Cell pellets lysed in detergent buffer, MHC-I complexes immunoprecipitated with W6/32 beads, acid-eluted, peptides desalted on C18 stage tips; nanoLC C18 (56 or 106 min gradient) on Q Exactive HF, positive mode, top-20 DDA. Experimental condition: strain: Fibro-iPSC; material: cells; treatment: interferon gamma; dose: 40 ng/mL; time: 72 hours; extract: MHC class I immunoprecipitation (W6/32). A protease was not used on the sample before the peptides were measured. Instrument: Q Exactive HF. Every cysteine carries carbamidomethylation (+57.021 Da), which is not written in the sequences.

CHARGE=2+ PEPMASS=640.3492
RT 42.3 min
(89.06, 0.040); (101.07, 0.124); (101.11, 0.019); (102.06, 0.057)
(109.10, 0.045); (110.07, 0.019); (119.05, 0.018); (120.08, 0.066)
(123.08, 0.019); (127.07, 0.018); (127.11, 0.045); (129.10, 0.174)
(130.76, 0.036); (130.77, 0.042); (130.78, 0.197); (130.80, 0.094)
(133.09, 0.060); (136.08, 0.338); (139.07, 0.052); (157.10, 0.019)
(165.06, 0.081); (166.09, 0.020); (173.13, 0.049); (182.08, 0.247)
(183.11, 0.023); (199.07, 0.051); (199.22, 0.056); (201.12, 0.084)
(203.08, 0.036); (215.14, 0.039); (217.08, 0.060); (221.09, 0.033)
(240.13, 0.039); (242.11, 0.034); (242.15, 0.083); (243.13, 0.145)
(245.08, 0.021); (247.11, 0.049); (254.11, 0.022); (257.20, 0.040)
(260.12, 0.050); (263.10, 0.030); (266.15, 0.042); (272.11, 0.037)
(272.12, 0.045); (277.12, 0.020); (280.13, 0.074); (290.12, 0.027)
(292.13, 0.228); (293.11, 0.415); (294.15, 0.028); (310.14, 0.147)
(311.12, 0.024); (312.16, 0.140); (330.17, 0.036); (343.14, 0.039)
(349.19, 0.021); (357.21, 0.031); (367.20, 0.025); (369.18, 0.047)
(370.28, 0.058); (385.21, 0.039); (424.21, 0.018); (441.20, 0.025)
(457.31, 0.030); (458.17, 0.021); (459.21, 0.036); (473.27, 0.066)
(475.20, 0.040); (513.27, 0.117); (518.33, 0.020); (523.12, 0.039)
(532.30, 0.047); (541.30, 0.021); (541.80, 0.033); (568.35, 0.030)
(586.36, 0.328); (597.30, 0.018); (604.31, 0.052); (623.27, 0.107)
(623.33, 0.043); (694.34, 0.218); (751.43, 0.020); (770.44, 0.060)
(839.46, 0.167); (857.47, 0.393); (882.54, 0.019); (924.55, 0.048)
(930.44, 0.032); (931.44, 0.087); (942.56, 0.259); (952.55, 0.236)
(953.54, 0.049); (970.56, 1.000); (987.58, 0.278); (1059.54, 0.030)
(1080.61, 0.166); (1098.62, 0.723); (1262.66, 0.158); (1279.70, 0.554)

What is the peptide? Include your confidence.
KKLSEPSSLQY
How sure: secure, 99%

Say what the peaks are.
182.08: y1 +Y
310.14: y2 +Q
694.34: y6
257.20: b2 +KK
370.28: b3 +L
457.31: b4 +S
586.36: b5 +E
770.44: b7 +PS
857.47: b8 +S
970.56: b9 +L
1098.62: b10 +Q
292.13: y2-18
293.11: y2-17
568.35: b5-18
839.46: b8-18
952.55: b9-18
1080.61: b10-18
541.30: b10-17(2+)
101.11: a1
942.56: a9
1279.70: parent
173.13: internal LS-28
183.11: internal LS-18
199.07: internal SE-18
201.12: internal LS
217.08: internal SE
242.15: internal LQ
254.11: internal PSS-18
272.12: internal PSS
312.16: internal LSE-18
330.17: internal LSE
385.21: internal PSSL
513.27: internal PSSLQ
101.07: Imm-Q
102.06: Imm-E
136.08: Imm-Y